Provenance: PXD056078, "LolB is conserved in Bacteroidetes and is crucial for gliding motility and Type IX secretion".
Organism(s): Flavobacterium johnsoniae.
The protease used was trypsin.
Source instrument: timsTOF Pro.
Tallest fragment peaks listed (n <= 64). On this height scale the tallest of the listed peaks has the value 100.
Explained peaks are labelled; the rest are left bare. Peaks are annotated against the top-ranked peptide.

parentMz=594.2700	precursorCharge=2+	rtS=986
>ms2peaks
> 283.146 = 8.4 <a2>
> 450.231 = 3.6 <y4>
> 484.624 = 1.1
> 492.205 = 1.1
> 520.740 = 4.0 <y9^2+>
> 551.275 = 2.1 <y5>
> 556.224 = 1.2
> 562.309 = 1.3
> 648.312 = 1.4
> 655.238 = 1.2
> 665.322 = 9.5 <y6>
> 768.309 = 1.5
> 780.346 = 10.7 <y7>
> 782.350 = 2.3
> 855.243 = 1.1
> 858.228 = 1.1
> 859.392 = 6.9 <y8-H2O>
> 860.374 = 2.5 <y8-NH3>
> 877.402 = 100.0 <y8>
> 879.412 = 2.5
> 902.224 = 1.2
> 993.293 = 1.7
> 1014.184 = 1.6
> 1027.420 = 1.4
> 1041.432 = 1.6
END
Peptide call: FYPDNTSTSR
Chance of being right: 99%
Formula: C51H74N14O19
Error: -0.0 ppm
Intensity explained: 86%
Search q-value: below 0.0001
Protein: RagB/SusD domain protein (Fjoh_3126, A5FF76)
Position in protein: 409-418
Species: Flavobacterium johnsoniae
Observed mass: 1186.525 Da
Residues the ladder does not order: S7-R10